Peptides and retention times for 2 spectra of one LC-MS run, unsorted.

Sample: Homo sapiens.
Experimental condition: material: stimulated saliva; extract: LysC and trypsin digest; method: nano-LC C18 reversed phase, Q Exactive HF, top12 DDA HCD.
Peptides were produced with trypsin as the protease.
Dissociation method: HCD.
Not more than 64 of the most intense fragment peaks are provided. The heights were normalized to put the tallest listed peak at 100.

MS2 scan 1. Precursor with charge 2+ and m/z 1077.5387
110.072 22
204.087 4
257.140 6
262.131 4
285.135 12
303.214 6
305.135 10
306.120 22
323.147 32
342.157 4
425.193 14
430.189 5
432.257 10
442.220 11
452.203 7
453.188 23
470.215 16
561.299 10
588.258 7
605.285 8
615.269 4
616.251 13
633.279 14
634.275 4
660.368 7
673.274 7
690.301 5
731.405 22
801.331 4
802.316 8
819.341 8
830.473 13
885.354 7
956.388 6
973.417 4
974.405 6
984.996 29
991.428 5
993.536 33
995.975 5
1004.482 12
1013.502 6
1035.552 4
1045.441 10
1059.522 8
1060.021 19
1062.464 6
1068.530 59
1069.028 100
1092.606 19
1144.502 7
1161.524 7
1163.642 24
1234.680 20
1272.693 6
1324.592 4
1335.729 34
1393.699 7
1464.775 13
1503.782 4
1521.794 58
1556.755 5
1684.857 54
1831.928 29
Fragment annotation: 303.214: y2 +RK, 432.257: y3 +E, 561.299: y4 +E, 660.368: y5 +V, 731.405: y6 +A, 830.473: y7 +V, 993.536: y8 +Y, 1092.606: y9 +V, 1163.642: y10 +A, 1234.680: y11 +A, 1335.729: y12 +T, 1464.775: y13 +E, 1521.794: y14 +G, 1684.857: y15 +Y, 1831.928: y16 +F, 984.996: y17²⁺ +H, 1013.502: y18²⁺ +G, 323.147: b3 +QGH, 470.215: b4 +F, 633.279: b5 +Y, 690.301: b6 +G, 819.341: b7 +E, 991.428: b9 +TA, 1062.464: b10 +A, 1161.524: b11 +V, 1324.592: b12 +Y, 1004.482: b18²⁺, 1503.782: y14-H2O, 305.135: b3-H2O, 306.120: b3-NH3, 452.203: b4-H2O, 453.188: b4-NH3, 615.269: b5-H2O, 616.251: b5-NH3, 673.274: b6-NH3, 801.331: b7-H2O, 802.316: b7-NH3, 973.417: b9-H2O, 974.405: b9-NH3, 1045.441: b10-NH3, 1144.502: b11-NH3, 995.975: b18-NH3²⁺, 442.220: a4, 605.285: a5, 1068.530: p-H2O²⁺, 1069.028: p-NH3²⁺, 257.140: int. HF-CO, 285.135: int. HF, 342.157: int. GHF, 110.072: immonium H
ID: QGHFYGETAAVYVAVEERK
Confidence in the match: high
RT: 98.8 min

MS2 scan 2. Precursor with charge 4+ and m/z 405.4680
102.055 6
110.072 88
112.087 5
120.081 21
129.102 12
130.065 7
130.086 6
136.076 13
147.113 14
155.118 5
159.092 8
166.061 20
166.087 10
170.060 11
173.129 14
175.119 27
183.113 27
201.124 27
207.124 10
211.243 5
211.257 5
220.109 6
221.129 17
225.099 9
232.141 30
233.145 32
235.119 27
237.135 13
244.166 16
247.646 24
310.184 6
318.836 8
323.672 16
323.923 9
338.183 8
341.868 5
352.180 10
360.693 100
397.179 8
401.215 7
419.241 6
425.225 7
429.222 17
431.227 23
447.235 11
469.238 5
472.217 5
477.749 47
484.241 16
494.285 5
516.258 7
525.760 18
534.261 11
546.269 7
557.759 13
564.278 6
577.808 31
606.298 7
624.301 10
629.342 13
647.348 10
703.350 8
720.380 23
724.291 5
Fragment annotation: 175.119: y1 +R, 494.285: y3 +YR, 247.646: y3²⁺, 720.380: y5 +PE, 360.693: y5²⁺, 429.222: y6²⁺ +H, 477.749: y7²⁺ +P, 318.836: y7³⁺, 577.808: y9²⁺ +SI, 431.227: y10³⁺ +H, 323.672: y10⁴⁺, 606.298: y4-NH3, 703.350: y5-NH3, 352.180: y5-NH3²⁺, 469.238: y7-NH3²⁺, 447.235: b4-H2O, 647.348: b6-H2O, 102.055: a1, 201.124: a2, 207.124: int. PH-CO, 225.099: int. HS, 235.119: int. PH, 237.135: int. VH, 338.183: int. HSI, 546.269: int. PEYR, 110.072: immonium H, 112.087: immonium R-NH3, 136.076: immonium Y, 323.923: y10⁴⁺ iso1
ID: EVVHSIPHPEYRR
Confidence in the match: high
RT: 52.5 min